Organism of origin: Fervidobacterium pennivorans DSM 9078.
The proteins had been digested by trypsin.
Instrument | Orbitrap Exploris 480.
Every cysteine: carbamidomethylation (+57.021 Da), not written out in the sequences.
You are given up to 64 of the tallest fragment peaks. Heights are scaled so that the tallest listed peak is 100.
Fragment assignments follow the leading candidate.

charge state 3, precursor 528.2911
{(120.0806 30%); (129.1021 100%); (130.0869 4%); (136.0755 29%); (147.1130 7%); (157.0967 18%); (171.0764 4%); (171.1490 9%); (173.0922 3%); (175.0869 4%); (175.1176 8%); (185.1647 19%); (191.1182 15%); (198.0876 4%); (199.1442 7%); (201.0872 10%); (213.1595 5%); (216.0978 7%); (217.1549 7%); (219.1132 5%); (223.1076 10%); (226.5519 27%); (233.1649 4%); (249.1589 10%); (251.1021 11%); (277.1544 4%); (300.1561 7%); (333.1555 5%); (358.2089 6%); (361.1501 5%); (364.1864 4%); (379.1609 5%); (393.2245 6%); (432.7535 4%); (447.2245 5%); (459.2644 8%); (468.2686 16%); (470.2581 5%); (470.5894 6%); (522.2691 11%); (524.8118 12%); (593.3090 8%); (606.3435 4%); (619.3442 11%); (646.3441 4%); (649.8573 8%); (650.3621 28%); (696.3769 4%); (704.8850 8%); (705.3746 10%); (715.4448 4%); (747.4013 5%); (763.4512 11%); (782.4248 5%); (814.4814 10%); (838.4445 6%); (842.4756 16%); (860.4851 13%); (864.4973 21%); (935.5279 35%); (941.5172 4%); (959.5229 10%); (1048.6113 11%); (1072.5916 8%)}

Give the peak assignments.
175.1176 [y(1) +R] | 393.2245 [y(3) +FA] | 522.2691 [y(4) +E] | 650.3621 [y(5) +K] | 763.4512 [y(6) +I] | 864.4973 [y(7) +T] | 432.7535 [y(7)++] | 935.5279 [y(8) +A] | 468.2686 [y(8)++] | 1048.6113 [y(9) +I] | 524.8118 [y(9)++] | 606.3435 [y(10)++ +Y] | 649.8573 [y(11)++ +S] | 157.0967 [b(2) +GV] | 704.8850 [b(13)++] | 459.2644 [y(8)-H2O++] | 705.3746 [y(12)-NH3++] | 696.3769 [b(13)-NH3++] | 129.1021 [a(2)] | 173.0922 [AT internal] | 191.1182 [FA-CO internal] | 198.0876 [QS-H2O internal] | 216.0978 [QS internal] | 219.1132 [FA internal] | 223.1076 [SY-CO internal] | 249.1589 [YI-CO internal] | 251.1021 [SY internal] | 277.1544 [YI internal] | 361.1501 [QSY-H2O internal] | 364.1864 [SYI internal] | 379.1609 [QSY internal] | 120.0806 [immonium F] | 136.0755 [immonium Y]

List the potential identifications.
GVQSYIATIKEFAR (high)

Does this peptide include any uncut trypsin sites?
Yes, 1: after K10.

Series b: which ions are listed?
b2 and b13.